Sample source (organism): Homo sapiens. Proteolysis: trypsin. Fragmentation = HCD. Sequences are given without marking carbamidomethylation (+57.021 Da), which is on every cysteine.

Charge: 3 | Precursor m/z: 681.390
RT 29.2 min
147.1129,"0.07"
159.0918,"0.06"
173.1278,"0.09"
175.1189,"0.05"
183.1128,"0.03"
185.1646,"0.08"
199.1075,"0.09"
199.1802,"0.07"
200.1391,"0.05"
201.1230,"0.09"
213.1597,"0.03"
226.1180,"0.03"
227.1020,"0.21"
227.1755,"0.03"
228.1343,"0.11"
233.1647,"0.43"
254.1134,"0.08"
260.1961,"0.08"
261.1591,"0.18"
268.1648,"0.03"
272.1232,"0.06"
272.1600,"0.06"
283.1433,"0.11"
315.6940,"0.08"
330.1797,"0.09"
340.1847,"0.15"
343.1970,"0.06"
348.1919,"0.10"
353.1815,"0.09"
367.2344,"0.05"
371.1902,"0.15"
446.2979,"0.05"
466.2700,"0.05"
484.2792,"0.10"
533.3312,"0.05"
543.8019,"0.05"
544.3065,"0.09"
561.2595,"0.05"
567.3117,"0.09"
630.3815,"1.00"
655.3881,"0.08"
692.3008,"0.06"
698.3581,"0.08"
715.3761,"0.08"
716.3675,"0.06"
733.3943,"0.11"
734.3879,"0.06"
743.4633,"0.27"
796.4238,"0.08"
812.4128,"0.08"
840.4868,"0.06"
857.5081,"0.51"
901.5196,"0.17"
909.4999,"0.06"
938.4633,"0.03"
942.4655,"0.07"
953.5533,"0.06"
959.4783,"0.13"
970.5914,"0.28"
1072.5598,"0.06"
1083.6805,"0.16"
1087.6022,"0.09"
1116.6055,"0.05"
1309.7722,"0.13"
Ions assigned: 147.11 y1 | 173.13 int LS-CO | 183.11 int LS-H2O | 185.16 int VI-CO | 199.11 int PE-CO | 199.18 int LL-CO | 200.14 int LN-CO | 201.12 int LS | 213.16 int VI | 227.10 int PE | 227.18 int LL | 228.13 int LN | 233.16 a2 | 254.11 int PSS-H2O | 260.20 y2 | 261.16 b2 | 272.12 int PSS | 272.16 int SLA | 315.69 y6²⁺ | 330.18 b3-H2O | 340.18 int PEL | 348.19 b3 | 371.19 int PSSV | 446.30 y4 | 484.28 int PSSVI | 533.33 y5 | 567.31 int PELLN | 630.38 y6 | 655.39 y12²⁺ | 715.38 b7-H2O | 716.37 b7-NH3 | 733.39 b7 | 743.46 y7 | 840.49 y8-NH3 | 857.51 y8 | 942.47 b9-NH3 | 959.48 b9 | 970.59 y9 | 1072.56 b10 | 1083.68 y10 | 1309.77 y12
Peptide candidates:
  FLSLASNPELLNLPSSVIK: high, 99%
PTMs: none
Calculated monoisotopic mass: 2041.1459 Da
Taxon: Homo sapiens
Neutral mass: 2041.148 Da
Stretches of unproven order: F1-L2, L4-N7, P8-E9, S16-V17